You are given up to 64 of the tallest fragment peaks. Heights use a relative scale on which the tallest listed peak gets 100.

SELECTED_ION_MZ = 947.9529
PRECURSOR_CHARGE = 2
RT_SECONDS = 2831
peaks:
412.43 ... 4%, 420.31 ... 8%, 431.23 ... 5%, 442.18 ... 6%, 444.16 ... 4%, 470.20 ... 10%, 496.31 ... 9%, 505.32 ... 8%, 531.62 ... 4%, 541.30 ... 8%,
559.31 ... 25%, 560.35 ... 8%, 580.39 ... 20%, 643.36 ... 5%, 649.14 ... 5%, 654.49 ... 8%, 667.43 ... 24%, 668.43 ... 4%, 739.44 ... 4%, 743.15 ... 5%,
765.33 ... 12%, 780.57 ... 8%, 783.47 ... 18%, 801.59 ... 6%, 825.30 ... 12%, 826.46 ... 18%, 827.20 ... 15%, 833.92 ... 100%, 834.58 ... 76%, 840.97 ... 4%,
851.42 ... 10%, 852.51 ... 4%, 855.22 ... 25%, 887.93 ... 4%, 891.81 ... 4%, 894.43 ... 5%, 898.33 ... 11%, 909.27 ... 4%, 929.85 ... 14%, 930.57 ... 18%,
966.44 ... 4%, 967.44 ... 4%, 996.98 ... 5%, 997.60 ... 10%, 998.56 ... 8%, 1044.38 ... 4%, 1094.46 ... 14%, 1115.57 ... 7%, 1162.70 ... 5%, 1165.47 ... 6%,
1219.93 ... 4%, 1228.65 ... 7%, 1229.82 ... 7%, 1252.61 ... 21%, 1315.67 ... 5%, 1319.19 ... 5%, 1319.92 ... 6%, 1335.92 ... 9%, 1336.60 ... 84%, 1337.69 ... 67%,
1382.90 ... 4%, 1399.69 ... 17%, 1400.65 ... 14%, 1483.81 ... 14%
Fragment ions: 997.60 = y8 | 1336.60 = y12 | 1483.81 = y13 | 826.46 = y15^2 | 855.22 = y16^2 | 559.31 = b6 | 827.20 = b9 | 898.33 = b10 | 541.30 = b6-18 | 560.35 = b6 13C | 1337.69 = y12 13C
Putative peptide: DAGPAFPNGAPWTTTYTK (0.90)
PTMs: none
Molecular formula: C87H123N21O27
Precursor mass error: +0.8 ppm
Explained intensity: 33%
Cleavages seen: 6 of 17
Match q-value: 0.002
Observed mass: 1893.891 Da
Order not shown by the fragments: D1-A2, P4-A5, P7-G9, P11-K18

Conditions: Taxonomy: Verticillium longisporum. Recorded for this sample: strain: Vl43; material: culture supernatant (exoproteome); medium: simulated xylem medium; time: 4 days in test medium after 4 days pre-culture. The peptides come from proteins digested with trypsin. Run on LTQ Orbitrap Velos, fragmented with CID. Low-resolution MS/MS; allow 0.5 m/z on fragment masses.